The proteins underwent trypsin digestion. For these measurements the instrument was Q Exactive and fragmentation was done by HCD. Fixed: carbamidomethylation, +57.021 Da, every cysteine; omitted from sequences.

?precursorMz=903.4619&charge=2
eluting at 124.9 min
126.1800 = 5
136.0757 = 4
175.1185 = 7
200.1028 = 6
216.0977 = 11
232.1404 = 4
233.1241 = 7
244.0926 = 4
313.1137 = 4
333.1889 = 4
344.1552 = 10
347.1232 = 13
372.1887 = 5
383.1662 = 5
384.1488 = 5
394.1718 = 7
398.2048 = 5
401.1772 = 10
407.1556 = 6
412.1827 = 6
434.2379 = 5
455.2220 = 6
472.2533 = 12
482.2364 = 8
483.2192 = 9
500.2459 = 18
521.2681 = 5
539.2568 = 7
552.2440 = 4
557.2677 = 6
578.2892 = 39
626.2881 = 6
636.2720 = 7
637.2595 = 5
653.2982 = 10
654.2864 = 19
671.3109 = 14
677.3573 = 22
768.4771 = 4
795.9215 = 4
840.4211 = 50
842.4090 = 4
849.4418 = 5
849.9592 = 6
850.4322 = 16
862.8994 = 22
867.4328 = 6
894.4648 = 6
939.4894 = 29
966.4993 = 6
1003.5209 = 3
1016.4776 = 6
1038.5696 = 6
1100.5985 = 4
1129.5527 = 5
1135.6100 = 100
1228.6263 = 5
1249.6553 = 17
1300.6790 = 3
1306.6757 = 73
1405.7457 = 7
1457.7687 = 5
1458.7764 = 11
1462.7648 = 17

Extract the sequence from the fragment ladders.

Precursor at m/z 903.4619 and 2+, hence neutral mass 1804.909 Da.

y series, read from the C-terminus, beginning at water plus a proton (19.018):
y1 175.1185: +156.1007 = R
y2 232.1404: +57.0219 = G
y3 333.1889: +101.0485 = T
y4 434.2379: +101.0490 = T
y5 521.2681: +87.0302 = S
y6 578.2892: +57.0211 = G
y7 677.3573: +99.0681 = V
y8 840.4211: +163.0638 = Y
y9 939.4894: +99.0683 = V
y11 1135.6100: +196.1206 = a gap that could be P + V
y12 1249.6553: +114.0453 = N
y13 1306.6757: +57.0204 = G
y14 1405.7457: +99.0700 = V
y15 1462.7648: +57.0191 = G
Step from the final y ion to the whole peptide (MH+): 343.15 = unidentified residues

Take a proton (1.007) as the start and read the b series from the N-terminus:
b? 216.0977: +215.0904 = a gap that could be N + T, or Q + S
b? 344.1552: +128.0575 = Q
b? 401.1772: +57.0220 = G
b? 500.2459: +99.0687 = V
b? 557.2677: +57.0218 = G
b? 671.3109: +114.0432 = N
b? 867.4328: +196.1219 = a gap that could be P + V
b? 966.4993: +99.0665 = V
b? 1228.6263: +262.1270 = a gap that could be V + Y

These steps get as far as (215.0904 Da)QGVGN(196.1219 Da)VYVGSTTGR, leaving the gaps open.

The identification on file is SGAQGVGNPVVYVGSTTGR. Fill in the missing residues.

The gap of 215.0904 is SGA, calculated 215.091.
The gap of 196.1219 is PV, calculated 196.121.
Peptide mass: 1804.907 Da (calculated).

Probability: 0.99
Annotated peaks:
  136.0757 imm. Y
  175.1185 y1
  200.1028 int(AQ)
  216.0977 b3
  232.1404 y2
  333.1889 y3
  344.1552 b4
  383.1662 b5-H2O
  384.1488 b5-NH3
  401.1772 b5
  434.2379 y4
  472.2533 a6
  482.2364 b6-H2O
  483.2192 b6-NH3
  500.2459 b6
  521.2681 y5
  539.2568 b7-H2O
  557.2677 b7
  578.2892 y6
  653.2982 b8-H2O
  654.2864 b8-NH3
  671.3109 b8
  677.3573 y7
  795.9215 y16++
  840.4211 y8
  867.4328 b10
  939.4894 y9
  966.4993 b11
  1135.6100 y11
  1228.6263 b13
  1249.6553 y12
  1306.6757 y13
  1405.7457 y14
  1462.7648 y15